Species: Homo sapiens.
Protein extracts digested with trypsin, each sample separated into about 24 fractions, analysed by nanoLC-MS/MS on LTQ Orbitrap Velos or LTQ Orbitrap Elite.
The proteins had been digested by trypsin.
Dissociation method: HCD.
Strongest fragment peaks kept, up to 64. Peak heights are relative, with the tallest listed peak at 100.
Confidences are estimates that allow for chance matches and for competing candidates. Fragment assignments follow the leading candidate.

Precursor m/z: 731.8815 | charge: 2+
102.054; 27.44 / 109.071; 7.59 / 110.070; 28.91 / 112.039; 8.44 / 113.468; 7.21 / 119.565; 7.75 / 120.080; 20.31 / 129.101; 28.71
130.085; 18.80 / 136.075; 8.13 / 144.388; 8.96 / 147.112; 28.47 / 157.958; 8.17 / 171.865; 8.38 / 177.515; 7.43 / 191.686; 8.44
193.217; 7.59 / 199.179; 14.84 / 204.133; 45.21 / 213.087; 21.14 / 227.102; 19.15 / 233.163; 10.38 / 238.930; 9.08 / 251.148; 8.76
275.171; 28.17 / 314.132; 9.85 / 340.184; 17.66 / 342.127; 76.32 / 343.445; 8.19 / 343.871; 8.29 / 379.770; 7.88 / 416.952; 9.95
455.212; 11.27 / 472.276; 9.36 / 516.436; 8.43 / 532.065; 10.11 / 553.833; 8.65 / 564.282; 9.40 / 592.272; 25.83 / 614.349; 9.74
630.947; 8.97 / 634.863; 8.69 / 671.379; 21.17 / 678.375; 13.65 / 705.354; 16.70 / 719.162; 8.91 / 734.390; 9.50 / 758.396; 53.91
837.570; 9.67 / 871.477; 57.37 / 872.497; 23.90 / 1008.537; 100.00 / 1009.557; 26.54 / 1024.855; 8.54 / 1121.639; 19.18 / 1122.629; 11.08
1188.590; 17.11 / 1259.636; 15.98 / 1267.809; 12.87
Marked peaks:
102.054	imm. E
110.070	imm. H
129.101	y1-H2O+
130.085	y1-NH3+
147.112	y1+
204.133	y2+
213.087	b2+
227.102	PE internal
251.148	IH internal
275.171	y3+
314.132	a3+
340.184	PEI internal
342.127	b3+
455.212	b4+
592.272	b5+
614.349	y6+
671.379	y7+
705.354	b6+
758.396	y8+
871.477	y9+
1008.537	y10+
1121.639	y11+
1188.590	b11+
1259.636	b12+
Candidate: DPEIHLSGPLEAGK
Assignment confidence: very high, 99%
Calculated monoisotopic mass: 1461.7464 Da | Explained intensity: 66% | Bonds covered: 10 of 13 | Precursor neutral mass: 1461.748 Da | Residues the ladder does not order: D1-P2, P9-E11